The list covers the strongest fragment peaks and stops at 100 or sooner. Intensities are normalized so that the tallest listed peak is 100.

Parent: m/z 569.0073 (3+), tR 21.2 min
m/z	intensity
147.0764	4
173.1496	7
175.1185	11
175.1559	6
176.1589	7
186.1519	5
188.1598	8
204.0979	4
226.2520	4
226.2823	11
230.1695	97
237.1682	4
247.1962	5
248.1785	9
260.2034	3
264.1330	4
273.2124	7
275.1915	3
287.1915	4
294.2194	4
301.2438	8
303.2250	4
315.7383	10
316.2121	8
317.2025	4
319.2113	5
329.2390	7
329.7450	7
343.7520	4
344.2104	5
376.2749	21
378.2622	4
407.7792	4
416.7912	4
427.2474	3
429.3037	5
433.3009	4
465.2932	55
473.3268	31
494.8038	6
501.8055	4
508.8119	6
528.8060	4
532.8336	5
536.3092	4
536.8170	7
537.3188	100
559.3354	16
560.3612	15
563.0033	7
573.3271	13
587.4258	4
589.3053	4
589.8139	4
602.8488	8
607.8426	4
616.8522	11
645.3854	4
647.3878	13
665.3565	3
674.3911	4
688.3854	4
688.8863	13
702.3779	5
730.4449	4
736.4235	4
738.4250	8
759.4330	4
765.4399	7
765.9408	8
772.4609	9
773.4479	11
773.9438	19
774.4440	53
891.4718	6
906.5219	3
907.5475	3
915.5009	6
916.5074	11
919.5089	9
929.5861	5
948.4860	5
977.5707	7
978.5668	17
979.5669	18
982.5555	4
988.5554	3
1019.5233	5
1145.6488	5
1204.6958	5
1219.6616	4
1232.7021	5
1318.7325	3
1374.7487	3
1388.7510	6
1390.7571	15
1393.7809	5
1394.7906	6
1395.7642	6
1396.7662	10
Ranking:
1. [TMT6plex]-VK[TMT6plex]QDSESPK[TMT6plex] (99%)
PTMs: a TMT 6/10/11-plex tag on the N-terminus, a TMT 6/10/11-plex tag on K2 and a TMT 6/10/11-plex tag on K9
Explained intensity: 35%
Backbone bonds with an ion: 8 of 8
Protein's organism: Homo sapiens
Assigned peaks: 230.17 cleaved tag, 237.17 y(2) 2+, 301.24 a(1), 329.24 b(1), 343.75 b(2) 2+, 376.27 y(1), 407.78 b(3) 2+, 465.29 b(4) 2+, 473.33 y(2), 508.81 b(5) 2+, 560.36 y(3), 563.00 parent-H2O 3+, 573.33 b(6) 2+, 607.84 b(7)-H2O 2+, 616.85 b(7) 2+, 688.39 internal K[TMT6plex]QDS, 688.89 y(8) 2+, 891.47 y(6), 929.59 b(4), 1019.52 y(7), 1145.65 b(6), 1204.70 a(7), 1232.70 b(7)

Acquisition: Derived from Homo sapiens. The sample: strain: SaOS-2; material: osteosarcoma cells; tmt mix: MST4 overexpression and empty vector control, three replicates each. Proteins were cut into peptides with trypsin. Mass spectrometer: Orbitrap Fusion. Fragmentation method: HCD.